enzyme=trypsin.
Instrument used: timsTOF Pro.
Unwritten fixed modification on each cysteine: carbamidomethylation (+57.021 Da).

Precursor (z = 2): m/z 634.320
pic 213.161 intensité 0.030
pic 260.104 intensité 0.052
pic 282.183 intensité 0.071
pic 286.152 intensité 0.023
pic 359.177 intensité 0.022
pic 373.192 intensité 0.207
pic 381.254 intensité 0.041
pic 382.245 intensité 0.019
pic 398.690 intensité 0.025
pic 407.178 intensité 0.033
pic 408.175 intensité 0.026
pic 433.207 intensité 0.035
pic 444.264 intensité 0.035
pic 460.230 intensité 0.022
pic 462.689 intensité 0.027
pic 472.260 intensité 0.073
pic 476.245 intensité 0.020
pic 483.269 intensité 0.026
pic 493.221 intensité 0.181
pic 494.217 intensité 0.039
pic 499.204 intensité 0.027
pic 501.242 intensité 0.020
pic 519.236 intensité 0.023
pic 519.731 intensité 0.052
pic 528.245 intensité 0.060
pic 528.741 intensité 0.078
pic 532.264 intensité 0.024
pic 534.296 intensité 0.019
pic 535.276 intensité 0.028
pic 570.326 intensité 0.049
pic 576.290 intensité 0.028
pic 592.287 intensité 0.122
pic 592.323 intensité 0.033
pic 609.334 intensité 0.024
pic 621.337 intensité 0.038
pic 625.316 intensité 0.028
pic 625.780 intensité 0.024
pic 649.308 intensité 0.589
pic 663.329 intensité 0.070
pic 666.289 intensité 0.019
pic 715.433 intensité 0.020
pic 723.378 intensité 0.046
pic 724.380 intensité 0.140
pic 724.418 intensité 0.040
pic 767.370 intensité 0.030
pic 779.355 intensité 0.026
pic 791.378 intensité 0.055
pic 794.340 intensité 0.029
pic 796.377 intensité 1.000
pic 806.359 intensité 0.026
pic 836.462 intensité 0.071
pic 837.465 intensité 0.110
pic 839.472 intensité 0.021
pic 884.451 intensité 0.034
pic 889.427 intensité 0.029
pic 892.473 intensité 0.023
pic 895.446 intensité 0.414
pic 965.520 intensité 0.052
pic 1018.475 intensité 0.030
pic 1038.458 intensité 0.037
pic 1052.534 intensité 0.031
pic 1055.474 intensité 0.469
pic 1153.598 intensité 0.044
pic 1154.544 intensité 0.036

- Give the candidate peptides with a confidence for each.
  1. LVCVFGVCASR, probability 0.99

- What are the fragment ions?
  {"213.161": "b2", "260.104": "internal-VC", "359.177": "internal-VCV", "373.192": "b3", "398.690": "y7++", "444.264": "a4", "472.260": "b4", "493.221": "y4", "519.236": "y9-H2O++", "519.731": "y9-NH3++", "528.245": "y9++", "592.287": "y5", "625.316": "precursor-H2O++", "649.308": "y6", "779.355": "y7-NH3", "796.377": "y7", "895.446": "y8", "1038.458": "y9-NH3", "1055.474": "y9", "1154.544": "y10"}

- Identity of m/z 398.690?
  The signal at m/z 398.690 corresponds to y7++, namely the last 7 residues (FGVCASR), charge 2+.